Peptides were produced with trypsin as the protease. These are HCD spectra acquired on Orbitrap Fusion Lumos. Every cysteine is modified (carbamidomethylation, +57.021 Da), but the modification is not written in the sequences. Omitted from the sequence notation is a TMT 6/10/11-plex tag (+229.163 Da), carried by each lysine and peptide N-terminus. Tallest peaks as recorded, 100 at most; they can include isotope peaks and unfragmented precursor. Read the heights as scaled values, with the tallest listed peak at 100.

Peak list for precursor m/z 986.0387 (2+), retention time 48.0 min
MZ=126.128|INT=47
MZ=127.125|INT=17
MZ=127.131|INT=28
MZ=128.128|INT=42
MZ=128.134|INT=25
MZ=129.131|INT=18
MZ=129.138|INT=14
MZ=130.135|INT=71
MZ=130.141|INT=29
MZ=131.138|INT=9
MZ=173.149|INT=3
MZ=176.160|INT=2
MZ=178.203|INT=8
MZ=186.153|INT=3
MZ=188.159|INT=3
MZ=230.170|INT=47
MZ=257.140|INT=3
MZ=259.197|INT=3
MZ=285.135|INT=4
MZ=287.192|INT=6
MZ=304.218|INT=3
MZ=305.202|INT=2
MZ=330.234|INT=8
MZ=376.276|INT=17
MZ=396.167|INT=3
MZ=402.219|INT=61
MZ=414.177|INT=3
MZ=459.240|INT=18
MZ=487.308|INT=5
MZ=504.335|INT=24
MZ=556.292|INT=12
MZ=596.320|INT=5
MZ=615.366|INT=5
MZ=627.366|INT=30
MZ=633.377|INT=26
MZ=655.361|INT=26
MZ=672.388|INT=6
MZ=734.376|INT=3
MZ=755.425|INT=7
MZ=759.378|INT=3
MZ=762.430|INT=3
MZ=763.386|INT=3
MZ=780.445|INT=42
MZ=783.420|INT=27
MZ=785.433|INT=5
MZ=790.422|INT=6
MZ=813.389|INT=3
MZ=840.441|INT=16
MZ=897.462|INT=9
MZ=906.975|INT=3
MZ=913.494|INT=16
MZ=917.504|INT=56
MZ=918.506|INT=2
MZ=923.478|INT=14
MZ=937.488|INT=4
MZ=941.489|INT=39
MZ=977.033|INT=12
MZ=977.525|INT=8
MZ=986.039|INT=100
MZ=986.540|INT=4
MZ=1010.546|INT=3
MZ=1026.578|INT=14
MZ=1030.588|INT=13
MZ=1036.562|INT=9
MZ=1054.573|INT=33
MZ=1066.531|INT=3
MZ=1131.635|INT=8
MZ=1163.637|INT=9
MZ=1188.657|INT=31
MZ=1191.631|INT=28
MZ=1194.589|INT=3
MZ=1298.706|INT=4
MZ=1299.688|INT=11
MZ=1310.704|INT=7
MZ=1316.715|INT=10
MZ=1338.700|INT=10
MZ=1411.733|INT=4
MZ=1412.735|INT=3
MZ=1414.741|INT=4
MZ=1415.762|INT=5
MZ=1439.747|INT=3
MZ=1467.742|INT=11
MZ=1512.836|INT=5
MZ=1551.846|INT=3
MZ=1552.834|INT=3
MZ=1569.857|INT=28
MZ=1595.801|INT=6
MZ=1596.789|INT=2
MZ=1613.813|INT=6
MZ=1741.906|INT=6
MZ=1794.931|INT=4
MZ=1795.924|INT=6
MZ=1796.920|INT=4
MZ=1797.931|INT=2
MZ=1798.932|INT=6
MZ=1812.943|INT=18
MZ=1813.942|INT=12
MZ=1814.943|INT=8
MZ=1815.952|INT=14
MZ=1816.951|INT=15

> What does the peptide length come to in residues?
14 residues long.

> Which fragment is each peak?
y1 +K 376.276
y2 +Q 504.335
y3 +E 633.377
y4 +F 780.445
y5 +H 917.504
y6 +I 1030.588
y7 +T 1131.635
y8 +G 1188.657
y9 +Q 1316.715
y11 +PV 1512.836
y12 +G 1569.857
y12²⁺ 785.433
b1 +G 287.192
b2 +D 402.219
b3 +G 459.240
b4 +P 556.292
b5 +V 655.361
b6 +Q 783.420
b7 +G 840.441
b8 +T 941.489
b9 +I 1054.573
b10 +H 1191.631
b10²⁺ 596.320
b11 +F 1338.700
b12 +E 1467.742
b12²⁺ 734.376
b13 +Q 1595.801
y2-NH3 487.308
y3-H2O 615.366
y4-H2O 762.430
y9-H2O 1298.706
y9-NH3 1299.688
y12-H2O 1551.846
b8-H2O 923.478
b9-H2O 1036.562
a1 259.197
a5 627.366
a6 755.425
a8 913.494
a9 1026.578
a10 1163.637
a11 1310.704
a12 1439.747
precursor-H2O²⁺ 977.033
precursor²⁺ 986.039
int HF-CO 257.140
int HF 285.135
int HFE-H2O 396.167
int HFE 414.177
cleaved tag 230.170
tag reporter 126.128
tag reporter 127.125
tag reporter 127.131
tag reporter 128.128
tag reporter 128.134
tag reporter 129.131
tag reporter 129.138
tag reporter 130.135
tag reporter 130.141
tag reporter 131.138
y5+i 918.506
precursor²⁺+i 986.540

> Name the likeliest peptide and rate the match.
GDGPVQGTIHFEQK [99%]

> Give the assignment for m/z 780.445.
m/z 780.445 is assigned as y4, that is, the last 4 residues (FEQK), charge 1+.

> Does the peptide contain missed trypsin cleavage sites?
No site was missed.